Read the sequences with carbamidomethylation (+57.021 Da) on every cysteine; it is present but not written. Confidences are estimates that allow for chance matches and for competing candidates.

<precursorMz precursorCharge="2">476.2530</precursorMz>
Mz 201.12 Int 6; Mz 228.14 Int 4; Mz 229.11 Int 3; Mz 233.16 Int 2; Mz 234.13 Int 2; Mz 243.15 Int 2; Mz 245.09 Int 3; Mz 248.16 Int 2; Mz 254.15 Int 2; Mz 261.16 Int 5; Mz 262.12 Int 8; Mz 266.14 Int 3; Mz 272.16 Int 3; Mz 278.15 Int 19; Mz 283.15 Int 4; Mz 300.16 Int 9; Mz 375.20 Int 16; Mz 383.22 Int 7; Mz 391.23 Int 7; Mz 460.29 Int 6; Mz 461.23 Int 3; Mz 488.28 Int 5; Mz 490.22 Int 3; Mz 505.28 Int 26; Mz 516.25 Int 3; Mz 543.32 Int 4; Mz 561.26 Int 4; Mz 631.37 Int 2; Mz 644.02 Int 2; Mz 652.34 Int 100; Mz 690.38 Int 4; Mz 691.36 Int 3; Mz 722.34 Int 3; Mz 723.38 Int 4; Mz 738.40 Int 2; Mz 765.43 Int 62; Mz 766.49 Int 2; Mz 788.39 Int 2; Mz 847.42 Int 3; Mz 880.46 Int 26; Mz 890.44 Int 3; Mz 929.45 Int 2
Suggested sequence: ADIFNLMK, probability 50%; else ADIFNIMK, probability 50%
Leucine and isoleucine cannot be told apart here.
Matched peaks under the best match: 262.12 internal FN, 272.16 a(3), 278.15 y(2), 300.16 b(3), 375.20 internal IFN, 383.22 y(6)^2, 391.23 y(3), 505.28 y(4), 561.26 b(5), 652.34 y(5), 765.43 y(6), 880.46 y(7)

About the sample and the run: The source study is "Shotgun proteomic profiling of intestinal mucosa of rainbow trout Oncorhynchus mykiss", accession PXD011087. Sample from Oncorhynchus mykiss. The sample: material: posterior intestinal mucosa; treatment: Yersinia ruckeri biotype 2 (A7959-11) bath exposure; time: 3 days post exposure; extract: FASP tryptic digest. The proteins had been digested by trypsin. Spectra were acquired on TripleTOF 5600.